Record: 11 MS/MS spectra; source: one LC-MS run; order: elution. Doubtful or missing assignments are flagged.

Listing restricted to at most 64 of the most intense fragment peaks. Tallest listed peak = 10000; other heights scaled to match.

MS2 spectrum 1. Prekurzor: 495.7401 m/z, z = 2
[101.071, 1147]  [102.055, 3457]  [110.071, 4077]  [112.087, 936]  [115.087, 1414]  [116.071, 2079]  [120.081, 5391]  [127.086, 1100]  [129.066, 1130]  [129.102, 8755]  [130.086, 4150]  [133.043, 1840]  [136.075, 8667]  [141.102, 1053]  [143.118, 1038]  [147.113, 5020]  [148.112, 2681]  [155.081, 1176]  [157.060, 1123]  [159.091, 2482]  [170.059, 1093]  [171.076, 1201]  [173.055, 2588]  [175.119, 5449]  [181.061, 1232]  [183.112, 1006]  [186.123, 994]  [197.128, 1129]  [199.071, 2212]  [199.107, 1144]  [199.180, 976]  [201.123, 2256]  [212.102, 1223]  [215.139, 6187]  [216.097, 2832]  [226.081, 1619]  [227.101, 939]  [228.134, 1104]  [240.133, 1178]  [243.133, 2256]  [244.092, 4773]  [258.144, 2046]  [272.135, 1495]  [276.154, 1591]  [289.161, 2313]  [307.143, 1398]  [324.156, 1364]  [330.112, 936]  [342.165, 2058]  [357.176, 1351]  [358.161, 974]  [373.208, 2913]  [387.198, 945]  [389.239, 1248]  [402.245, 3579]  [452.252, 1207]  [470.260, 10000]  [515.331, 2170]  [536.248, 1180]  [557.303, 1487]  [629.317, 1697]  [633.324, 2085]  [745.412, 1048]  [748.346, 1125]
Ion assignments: 147.113 is y1 +K; 276.154 is y2 +E; 373.208 is y3 +P; 470.260 is y4 +P; 633.324 is y5 +Y; 748.346 is y6 +D; 243.133 is b2 +LE; 358.161 is b3 +D; 129.102 is y1-H2O; 130.086 is y1-NH3; 258.144 is y2-H2O; 452.252 is y4-H2O; 215.139 is a2; 324.156 is int(PPE); 102.055 is imm. E; 136.075 is imm. Y
Assignment: LEDYPPEK
Confidence: secure, 99%

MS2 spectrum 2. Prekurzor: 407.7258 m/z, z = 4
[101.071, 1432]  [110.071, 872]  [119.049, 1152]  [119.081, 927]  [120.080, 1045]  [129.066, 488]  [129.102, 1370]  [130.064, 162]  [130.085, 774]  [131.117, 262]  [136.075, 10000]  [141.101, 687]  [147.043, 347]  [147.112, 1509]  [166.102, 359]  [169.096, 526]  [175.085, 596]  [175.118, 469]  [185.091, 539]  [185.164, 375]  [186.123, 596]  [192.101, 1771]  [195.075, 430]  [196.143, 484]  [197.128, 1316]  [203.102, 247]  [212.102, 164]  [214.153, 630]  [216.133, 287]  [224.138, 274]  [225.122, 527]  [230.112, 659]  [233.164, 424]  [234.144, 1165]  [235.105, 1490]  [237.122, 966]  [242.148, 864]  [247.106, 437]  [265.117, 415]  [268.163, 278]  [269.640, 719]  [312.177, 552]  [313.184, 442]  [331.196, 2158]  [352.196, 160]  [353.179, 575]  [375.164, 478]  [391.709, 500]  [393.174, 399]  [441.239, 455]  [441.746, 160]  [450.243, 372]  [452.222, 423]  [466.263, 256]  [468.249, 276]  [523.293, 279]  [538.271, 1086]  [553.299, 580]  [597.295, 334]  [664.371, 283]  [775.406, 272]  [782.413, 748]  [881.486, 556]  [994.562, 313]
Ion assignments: 147.112 is y1 +K; 234.144 is y2 +S; 331.196 is y3 +P; 166.102 is y3(2+); 468.249 is y4 +H; 597.295 is y5 +E; 782.413 is y6 +K(+57.02); 391.709 is y6(2+); 881.486 is y7 +V; 441.239 is y7(2+); 994.562 is y8 +L; 265.117 is b2 +YT; 393.174 is b3 +Q; 129.102 is y1-H2O; 130.085 is y1-NH3; 216.133 is y2-H2O; 313.184 is y3-H2O; 450.243 is y4-H2O; 553.299 is y9-NH3(2+); 247.106 is b2-H2O; 375.164 is b3-H2O; 237.122 is a2; 185.091 is int(PS); 212.102 is int(TQ-H2O); 214.153 is int(QL-CO); 230.112 is int(TQ); 242.148 is int(QL); 452.222 is int(K(+57.02)EH); 101.071 is imm. Q; 110.071 is imm. H; 136.075 is imm. Y
Assignment: YTQLQLVK(+57.02)EHPSK
Confidence: favoured, 75%

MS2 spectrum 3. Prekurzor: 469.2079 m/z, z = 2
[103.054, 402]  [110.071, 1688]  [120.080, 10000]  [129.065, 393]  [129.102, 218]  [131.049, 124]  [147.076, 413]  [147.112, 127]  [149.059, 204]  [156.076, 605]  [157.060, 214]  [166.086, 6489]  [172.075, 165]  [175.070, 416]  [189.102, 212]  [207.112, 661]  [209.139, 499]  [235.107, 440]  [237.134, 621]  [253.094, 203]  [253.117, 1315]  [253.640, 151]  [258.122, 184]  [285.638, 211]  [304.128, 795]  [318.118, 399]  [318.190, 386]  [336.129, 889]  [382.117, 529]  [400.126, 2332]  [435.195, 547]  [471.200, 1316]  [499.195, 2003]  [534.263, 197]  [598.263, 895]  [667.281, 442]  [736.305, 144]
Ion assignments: 166.086 is y1 +F; 253.117 is y2 +S; 400.126 is b3 +M(+15.99)DH; 499.195 is b4 +V; 598.263 is b5 +V; 235.107 is y2-H2O; 336.129 is b3-CH4SO; 382.117 is b3-H2O; 435.195 is b4-CH4SO; 534.263 is b5-CH4SO; 667.281 is b6-H2O; 471.200 is a4; 147.076 is int(SS-CO); 157.060 is int(SS-H2O); 175.070 is int(SS); 209.139 is int(HV-CO); 237.134 is int(HV); 253.094 is int(DH); 110.071 is imm. H; 120.080 is imm. F
Assignment: M(+15.99)DHVVSSF
Confidence: secure, 98%

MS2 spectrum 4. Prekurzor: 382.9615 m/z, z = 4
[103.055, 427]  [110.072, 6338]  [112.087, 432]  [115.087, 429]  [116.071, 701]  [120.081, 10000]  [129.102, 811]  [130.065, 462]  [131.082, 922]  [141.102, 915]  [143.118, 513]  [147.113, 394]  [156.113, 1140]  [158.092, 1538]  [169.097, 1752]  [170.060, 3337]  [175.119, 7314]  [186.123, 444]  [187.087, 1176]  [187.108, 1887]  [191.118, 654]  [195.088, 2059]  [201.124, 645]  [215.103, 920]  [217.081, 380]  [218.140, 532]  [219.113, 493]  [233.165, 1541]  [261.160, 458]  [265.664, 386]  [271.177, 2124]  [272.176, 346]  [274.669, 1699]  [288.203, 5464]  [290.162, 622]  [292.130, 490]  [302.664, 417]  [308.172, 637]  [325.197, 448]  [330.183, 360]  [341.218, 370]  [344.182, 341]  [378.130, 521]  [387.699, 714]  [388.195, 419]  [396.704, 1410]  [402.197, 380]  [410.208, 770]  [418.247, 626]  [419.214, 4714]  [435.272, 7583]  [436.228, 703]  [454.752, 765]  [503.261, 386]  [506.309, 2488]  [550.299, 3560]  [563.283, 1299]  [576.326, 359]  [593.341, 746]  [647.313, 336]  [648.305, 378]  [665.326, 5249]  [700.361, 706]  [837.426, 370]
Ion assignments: 175.119 is y1 +R; 288.203 is y2 +L; 435.272 is y3 +F; 218.140 is y3(2+); 506.309 is y4 +A; 593.341 is y5 +S; 195.088 is b2 +HG; 308.172 is b3 +L; 436.228 is b4 +Q; 837.426 is b7 +K(+57.02)TD; 419.214 is b7(2+); 158.092 is y1-NH3; 271.177 is y2-NH3; 418.247 is y3-NH3; 290.162 is b3-H2O; 302.664 is b5-NH3(2+); 410.208 is b7-H2O(2+); 503.261 is b9-H2O(2+); 169.097 is int(VS-H2O); 187.108 is int(VS); 191.118 is int(AF-CO); 215.103 is int(DV); 217.081 is int(TD); 219.113 is int(AF); 233.165 is int(FL-CO); 261.160 is int(FL); 402.197 is int(K(+57.02)TD); 110.072 is imm. H; 112.087 is imm. R-NH3; 120.081 is imm. F
Assignment: HGLQK(+57.02)TDVSAFLR
Confidence: uncertain, 50%
Could also be: HGLQKTD(+57.02)VSAFLR (outside chance, 20%)
Localization is not certain.

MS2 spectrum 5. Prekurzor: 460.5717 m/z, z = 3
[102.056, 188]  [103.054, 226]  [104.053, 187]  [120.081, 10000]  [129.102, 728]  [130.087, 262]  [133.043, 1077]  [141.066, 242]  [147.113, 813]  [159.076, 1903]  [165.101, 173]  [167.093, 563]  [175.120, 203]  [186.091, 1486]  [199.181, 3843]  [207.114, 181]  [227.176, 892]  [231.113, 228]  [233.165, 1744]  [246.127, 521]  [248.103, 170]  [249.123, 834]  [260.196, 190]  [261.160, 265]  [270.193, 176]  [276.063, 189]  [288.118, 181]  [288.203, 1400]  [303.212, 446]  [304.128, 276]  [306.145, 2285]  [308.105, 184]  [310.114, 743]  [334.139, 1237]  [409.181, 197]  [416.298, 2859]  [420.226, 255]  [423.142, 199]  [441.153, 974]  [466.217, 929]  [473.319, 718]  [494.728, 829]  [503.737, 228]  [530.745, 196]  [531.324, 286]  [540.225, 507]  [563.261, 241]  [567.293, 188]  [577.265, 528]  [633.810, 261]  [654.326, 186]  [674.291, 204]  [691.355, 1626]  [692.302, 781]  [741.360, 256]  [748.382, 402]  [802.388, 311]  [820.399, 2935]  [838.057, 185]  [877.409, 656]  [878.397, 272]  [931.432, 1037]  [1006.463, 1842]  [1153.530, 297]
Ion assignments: 147.113 is y1 +K; 303.212 is y2 +R; 416.298 is y3 +L; 531.324 is y4 +D; 691.355 is y5 +C(+57.02); 820.399 is y6 +E; 1006.463 is y7 +E(+57.02); 503.737 is y7(2+); 1153.530 is y8 +F; 577.265 is y8(2+); 633.810 is y9(2+) +L; 227.176 is b2 +IL; 129.102 is y1-H2O; 130.087 is y1-NH3; 802.388 is y6-H2O; 494.728 is y7-H2O(2+); 199.181 is a2; 233.165 is int(LF-CO); 261.160 is int(LF); 270.193 is int(LR); 276.063 is int(C(+57.02)D); 306.145 is int(FE(+57.02)-CO); 334.139 is int(FE(+57.02)); 102.056 is imm. E; 120.081 is imm. F; 133.043 is imm. C(cam)
Assignment: ILFE(+57.02)EC(+57.02)DLRK
Confidence: favoured, 75%

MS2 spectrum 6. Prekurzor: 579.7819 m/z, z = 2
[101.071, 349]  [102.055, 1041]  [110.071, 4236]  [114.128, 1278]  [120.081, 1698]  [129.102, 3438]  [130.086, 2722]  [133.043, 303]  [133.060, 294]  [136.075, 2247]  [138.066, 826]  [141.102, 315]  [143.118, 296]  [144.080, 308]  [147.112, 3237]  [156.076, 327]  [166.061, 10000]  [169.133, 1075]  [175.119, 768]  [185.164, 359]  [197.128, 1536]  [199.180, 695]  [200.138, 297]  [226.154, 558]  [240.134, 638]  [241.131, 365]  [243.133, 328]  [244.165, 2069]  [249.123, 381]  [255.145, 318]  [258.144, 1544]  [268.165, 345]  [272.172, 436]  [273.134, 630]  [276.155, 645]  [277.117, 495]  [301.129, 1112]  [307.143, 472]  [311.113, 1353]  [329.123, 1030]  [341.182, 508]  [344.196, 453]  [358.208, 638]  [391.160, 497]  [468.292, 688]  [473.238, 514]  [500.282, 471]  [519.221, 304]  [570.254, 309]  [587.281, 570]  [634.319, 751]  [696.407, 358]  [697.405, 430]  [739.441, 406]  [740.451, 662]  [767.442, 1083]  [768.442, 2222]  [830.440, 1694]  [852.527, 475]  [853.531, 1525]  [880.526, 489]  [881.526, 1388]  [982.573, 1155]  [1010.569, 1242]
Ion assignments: 147.112 is y1 +K; 244.165 is y2 +P; 358.208 is y3 +N; 634.319 is y5 +FE; 830.440 is y7 +PV; 166.061 is b1 +(+27.99)-H; 329.123 is b2 +Y; 129.102 is y1-H2O; 130.086 is y1-NH3; 226.154 is y2-H2O; 341.182 is y3-NH3; 311.113 is b2-H2O; 138.066 is a1; 301.129 is a2; 169.133 is int(PV-CO); 197.128 is int(PV); 249.123 is int(FE-CO); 277.117 is int(FE); 344.196 is int(PVF); 391.160 is int(FEN); 473.238 is int(PVFE); 587.281 is int(PVFEN); 102.055 is imm. E; 110.071 is imm. H; 120.081 is imm. F; 136.075 is imm. Y
Assignment: (+27.99)-HYPVFENPK
Confidence: probable, 90%

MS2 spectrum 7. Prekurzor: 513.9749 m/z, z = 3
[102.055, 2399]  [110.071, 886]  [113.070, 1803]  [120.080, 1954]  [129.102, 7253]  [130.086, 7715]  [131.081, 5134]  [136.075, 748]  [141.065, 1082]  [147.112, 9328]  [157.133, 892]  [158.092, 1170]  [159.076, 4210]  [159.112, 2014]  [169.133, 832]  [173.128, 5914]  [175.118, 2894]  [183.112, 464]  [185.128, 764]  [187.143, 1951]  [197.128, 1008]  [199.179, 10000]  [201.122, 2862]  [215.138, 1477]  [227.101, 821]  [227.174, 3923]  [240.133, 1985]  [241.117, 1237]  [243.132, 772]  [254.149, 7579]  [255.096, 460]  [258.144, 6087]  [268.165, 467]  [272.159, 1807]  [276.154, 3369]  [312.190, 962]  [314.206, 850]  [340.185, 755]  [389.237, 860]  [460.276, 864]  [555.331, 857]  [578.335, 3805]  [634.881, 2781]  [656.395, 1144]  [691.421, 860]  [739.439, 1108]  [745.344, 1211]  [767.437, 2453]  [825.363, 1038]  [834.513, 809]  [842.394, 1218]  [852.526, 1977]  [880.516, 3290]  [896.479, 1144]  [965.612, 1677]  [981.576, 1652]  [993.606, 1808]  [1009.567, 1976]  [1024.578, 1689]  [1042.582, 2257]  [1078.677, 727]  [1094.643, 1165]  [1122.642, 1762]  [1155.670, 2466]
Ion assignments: 147.112 is y1 +K; 276.154 is y2 +E; 389.237 is y3 +L; 460.276 is y4 +A; 656.395 is y6 +PV; 1042.582 is y9 +TT(+27.99)R; 1155.670 is y10 +I; 578.335 is y10(2+); 634.881 is y11(2+) +L; 691.421 is y12(2+) +L; 159.076 is b2 +AS; 272.159 is b3 +L; 981.576 is b9; 129.102 is y1-H2O; 130.086 is y1-NH3; 258.144 is y2-H2O; 1024.578 is y9-H2O; 141.065 is b2-H2O; 254.149 is b3-H2O; 131.081 is a2; 157.133 is int(AL-CO); 169.133 is int(PV-CO); 173.128 is int(SL-CO); 183.112 is int(SL-H2O); 185.128 is int(AL); 187.143 is int(IT-CO); 197.128 is int(PV); 199.179 is int(LL-CO); 201.122 is int(SL); 215.138 is int(IT); 227.174 is int(LL); 243.132 is int(LE); 268.165 is int(PVA); 314.206 is int(SLL); 102.055 is imm. E
Assignment: ASLLITT(+27.99)RPVALEK
Confidence: uncertain, 45%
Could also be: ASLLIT(+27.99)TRPVALEK (uncertain, 40%)
Localization is not certain.

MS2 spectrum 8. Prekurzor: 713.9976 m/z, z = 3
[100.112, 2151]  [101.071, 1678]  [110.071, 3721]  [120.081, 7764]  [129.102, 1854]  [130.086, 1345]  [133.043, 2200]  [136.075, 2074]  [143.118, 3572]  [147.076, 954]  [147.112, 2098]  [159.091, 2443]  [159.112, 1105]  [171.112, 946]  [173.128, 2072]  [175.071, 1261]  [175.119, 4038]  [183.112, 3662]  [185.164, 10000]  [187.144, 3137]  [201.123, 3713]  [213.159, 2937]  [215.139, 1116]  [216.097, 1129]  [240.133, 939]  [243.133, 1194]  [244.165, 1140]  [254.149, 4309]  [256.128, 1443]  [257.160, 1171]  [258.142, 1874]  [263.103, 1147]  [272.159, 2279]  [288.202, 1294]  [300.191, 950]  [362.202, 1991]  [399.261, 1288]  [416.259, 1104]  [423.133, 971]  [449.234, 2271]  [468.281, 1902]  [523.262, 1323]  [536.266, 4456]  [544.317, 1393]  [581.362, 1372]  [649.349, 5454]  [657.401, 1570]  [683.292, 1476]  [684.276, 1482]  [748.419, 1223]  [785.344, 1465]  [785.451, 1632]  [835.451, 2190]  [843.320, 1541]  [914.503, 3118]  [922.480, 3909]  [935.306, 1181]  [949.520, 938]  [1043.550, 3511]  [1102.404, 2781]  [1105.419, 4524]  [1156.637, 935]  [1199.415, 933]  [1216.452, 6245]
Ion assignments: 147.112 is y1 +K; 362.202 is y3 +SQ; 449.234 is y4 +S; 536.266 is y5 +S; 649.349 is y6 +L; 748.419 is y7 +V; 835.451 is y8 +S; 922.480 is y9 +S; 171.112 is b2 +GL; 258.142 is b3 +S; 523.262 is b5 +HQ; 683.292 is b6 +C(+57.02); 843.320 is b7 +C(+57.02); 1105.419 is b9 +FD; 129.102 is y1-H2O; 130.086 is y1-NH3; 257.160 is y2-H2O; 240.133 is b3-H2O; 143.118 is a2; 300.191 is int(SVL); 423.133 is int(C(+57.02)FD); 101.071 is imm. Q; 110.071 is imm. H; 120.081 is imm. F; 133.043 is imm. C(cam)
Assignment: GLSHQC(+57.02)C(+57.02)FDISSVLSSSQK
Confidence: secure, 99%

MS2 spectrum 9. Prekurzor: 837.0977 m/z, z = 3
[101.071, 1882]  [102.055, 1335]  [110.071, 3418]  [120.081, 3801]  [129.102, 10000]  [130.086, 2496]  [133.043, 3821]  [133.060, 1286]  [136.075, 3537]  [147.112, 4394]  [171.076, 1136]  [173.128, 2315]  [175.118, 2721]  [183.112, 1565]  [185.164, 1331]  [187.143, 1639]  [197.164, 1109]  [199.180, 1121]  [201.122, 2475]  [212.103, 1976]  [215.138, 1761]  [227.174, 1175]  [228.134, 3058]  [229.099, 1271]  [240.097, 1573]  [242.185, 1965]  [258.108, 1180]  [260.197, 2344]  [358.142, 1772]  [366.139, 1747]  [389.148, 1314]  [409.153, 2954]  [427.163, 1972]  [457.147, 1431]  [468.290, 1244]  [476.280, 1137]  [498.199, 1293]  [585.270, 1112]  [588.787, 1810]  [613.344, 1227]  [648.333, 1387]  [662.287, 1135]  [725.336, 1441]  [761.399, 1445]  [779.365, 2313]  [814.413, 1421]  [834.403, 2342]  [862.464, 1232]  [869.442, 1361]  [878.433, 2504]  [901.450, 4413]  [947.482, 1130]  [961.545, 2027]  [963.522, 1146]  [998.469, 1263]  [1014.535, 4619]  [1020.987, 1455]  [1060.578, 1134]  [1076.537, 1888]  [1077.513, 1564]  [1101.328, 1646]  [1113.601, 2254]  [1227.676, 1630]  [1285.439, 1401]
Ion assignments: 147.112 is y1 +K; 260.197 is y2 +L; 648.333 is y5 +C(+57.02)EV; 862.464 is y7 +TL; 961.545 is y8 +V; 878.433 is y15(2+); 1020.987 is y18(2+) +GNN; 1077.513 is y19(2+) +L; 242.185 is b2 +KL; 869.442 is b8; 588.787 is b11(2+) +LGD(+21.98); 725.336 is b13(2+) +LC(+57.02); 129.102 is y1-H2O; 130.086 is y1-NH3; 102.055 is imm. E; 133.043 is imm. C(cam)
Assignment: KLNLGNNDLGDLC(+57.02)VVTLC(+57.02)EVLK + a sodium ion in place of a proton (+21.982 Da) (site open)
Confidence: probable, 90%

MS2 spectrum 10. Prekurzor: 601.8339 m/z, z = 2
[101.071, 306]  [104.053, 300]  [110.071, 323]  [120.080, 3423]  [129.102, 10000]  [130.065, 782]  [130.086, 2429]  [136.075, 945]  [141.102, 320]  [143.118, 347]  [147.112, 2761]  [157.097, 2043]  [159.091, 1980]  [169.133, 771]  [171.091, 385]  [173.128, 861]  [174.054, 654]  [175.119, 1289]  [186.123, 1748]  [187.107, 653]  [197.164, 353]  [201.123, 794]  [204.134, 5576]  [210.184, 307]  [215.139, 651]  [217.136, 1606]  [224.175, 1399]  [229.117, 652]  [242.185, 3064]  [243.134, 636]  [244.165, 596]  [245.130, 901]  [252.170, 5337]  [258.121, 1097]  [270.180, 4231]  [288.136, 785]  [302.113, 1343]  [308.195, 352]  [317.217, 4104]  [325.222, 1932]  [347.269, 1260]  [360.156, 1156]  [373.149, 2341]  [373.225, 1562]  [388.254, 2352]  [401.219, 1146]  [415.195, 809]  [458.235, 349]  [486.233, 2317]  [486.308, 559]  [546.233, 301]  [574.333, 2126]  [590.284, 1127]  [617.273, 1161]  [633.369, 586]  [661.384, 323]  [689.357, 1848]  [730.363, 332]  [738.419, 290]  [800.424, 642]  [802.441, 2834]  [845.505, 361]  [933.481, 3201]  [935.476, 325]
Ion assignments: 147.112 is y1 +K; 204.134 is y2 +G; 317.217 is y3 +L; 388.254 is y4 +A; 574.333 is y5 +W; 689.357 is y6 +D; 802.441 is y7 +L; 933.481 is y8 +M; 157.097 is b1 +(+27.99)-K; 270.180 is b2 +I; 401.219 is b3 +M; 130.086 is y1-NH3; 186.123 is y2-H2O; 187.107 is y2-NH3; 458.235 is y8-H2O(2+); 252.170 is b2-H2O; 129.102 is a1; 242.185 is a2; 373.225 is a3; 201.123 is int(LD-CO); 217.136 is int(IM-CO); 229.117 is int(LD); 245.130 is int(IM); 258.121 is int(WA); 302.113 is int(DW); 360.156 is int(MLD); 373.149 is int(DWA); 415.195 is int(LDW); 486.233 is int(LDWA); 546.233 is int(MLDW); 104.053 is imm. M; 159.091 is imm. W
Assignment: (+27.99)-KIMLDWALGK
Confidence: probable, 85%
Could also be: K(+27.99)IMLDWALGK (outside chance, 5%)
Localization is not certain.

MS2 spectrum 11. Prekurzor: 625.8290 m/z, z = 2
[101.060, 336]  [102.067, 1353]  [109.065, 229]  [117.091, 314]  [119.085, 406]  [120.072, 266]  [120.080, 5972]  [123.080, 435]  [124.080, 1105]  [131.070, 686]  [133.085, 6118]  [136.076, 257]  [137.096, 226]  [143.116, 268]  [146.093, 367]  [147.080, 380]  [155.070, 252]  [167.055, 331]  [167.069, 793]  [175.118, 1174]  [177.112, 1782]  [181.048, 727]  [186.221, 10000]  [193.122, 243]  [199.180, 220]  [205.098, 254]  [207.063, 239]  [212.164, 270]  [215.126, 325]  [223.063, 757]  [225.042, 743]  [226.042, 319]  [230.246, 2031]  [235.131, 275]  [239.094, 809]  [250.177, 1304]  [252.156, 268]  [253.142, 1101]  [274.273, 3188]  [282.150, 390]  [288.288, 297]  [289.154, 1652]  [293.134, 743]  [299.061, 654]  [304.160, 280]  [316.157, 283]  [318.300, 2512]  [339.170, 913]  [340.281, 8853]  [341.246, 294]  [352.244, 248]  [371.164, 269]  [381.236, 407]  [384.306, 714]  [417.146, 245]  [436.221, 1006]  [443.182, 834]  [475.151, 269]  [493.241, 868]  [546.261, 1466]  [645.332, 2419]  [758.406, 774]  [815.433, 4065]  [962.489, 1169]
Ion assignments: 175.118 is y1 +R; 304.160 is y2 +E; 546.261 is y4 +NQ; 645.332 is y5 +V; 758.406 is y6 +L; 815.433 is y7 +G; 289.154 is b2 +(+27.99)-FL; 436.221 is b3 +F; 493.241 is b4 +G; 120.080 is imm. F
Assignment: (+27.99)-FLFGLVNQER
Confidence: probable, 85%

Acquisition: In terms of species, the sample is from Mus musculus. Digestion of the proteins employed trypsin. MS/MS on Q Exactive HF, fragmentation by HCD.